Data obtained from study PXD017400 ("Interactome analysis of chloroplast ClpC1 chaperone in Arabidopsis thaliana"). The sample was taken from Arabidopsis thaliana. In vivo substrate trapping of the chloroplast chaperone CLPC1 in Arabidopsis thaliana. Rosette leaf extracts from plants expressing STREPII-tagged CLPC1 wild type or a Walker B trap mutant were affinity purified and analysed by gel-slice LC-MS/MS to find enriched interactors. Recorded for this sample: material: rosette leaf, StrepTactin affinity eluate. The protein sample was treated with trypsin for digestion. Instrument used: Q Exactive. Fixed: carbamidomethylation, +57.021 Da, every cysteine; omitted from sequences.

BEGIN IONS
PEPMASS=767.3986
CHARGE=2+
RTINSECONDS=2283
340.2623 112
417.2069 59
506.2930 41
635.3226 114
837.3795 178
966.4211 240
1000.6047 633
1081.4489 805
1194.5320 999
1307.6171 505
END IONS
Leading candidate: LLILDESDEMLSR
Probability: 99%
Mass error: +4.6 ppm | Explained intensity: 80% | Backbone bonds with an ion: 6 of 12
Annotation: 1194.5320 is y10+ | 1081.4489 is y9+ | 1307.6171 is y11+ | 966.4211 is y8+ | 837.3795 is y7+ | 635.3226 is y5+ | 340.2623 is b3+